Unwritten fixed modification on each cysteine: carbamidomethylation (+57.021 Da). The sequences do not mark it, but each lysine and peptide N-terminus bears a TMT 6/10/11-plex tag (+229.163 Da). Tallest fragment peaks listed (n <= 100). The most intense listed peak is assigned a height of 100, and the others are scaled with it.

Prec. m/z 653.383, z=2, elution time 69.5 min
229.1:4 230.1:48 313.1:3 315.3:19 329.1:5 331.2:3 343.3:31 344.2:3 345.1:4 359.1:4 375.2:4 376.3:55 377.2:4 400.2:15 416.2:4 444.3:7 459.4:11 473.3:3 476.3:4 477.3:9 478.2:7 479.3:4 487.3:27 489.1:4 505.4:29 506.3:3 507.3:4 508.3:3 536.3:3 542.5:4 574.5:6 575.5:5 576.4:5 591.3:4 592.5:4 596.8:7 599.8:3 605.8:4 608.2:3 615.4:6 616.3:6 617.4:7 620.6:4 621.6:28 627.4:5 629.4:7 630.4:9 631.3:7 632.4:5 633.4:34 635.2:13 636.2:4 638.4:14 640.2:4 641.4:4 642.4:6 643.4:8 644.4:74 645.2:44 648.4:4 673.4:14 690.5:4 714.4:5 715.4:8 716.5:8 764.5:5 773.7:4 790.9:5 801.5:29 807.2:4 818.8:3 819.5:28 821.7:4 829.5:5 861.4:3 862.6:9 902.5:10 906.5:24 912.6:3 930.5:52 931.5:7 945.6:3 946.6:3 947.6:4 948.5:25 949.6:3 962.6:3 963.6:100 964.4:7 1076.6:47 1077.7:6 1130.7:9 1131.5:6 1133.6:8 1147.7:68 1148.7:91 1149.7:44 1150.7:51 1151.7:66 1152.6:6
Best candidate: LGSWQEK 0.99
PTMs: only the fixed ones; Chemical formula: C54[13C]8H98N12[15N]2O16; Calculated mass: 1304.7494 Da; Explained intensity: 40%; From protein: Rho GTPase-activating protein 27 (ARHGAP27, Q6ZUM4); Observed mass: 1304.751 Da; Order not shown by the fragments: none
Matched peaks: 315.3 a(1) | 343.3 b(1) | 376.3 y(1) | 377.2 y(1) M+1 | 400.2 b(2) | 459.4 a(3) | 487.3 b(3) | 505.4 y(2) | 506.3 y(2) M+1 | 615.4 y(3)-H2O | 633.4 y(3) | 644.4 parent-H2O++ | 673.4 b(4) | 801.5 b(5) | 819.5 y(4) | 902.5 a(6) | 906.5 y(5) | 912.6 b(6)-H2O | 930.5 b(6) | 931.5 b(6) M+1 | 945.6 y(6)-H2O | 963.6 y(6) | 964.4 y(6) M+1

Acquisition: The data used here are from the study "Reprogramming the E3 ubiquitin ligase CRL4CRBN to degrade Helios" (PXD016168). Derived from Homo sapiens. Sample conditions: run type: fraction series; strain: Jurkat; material: cells; health: T-cell acute lymphoblastic leukemia cell line; time: 4 hours; tmt channels: vehicle (DMSO) x3, ALV1 1 µM, ALV2 1 µM; fraction: 23. Peptides were generated by digestion with trypsin. Instrument: Orbitrap Fusion Lumos, CID. Fragment masses are of low resolution, good to about 0.5 m/z.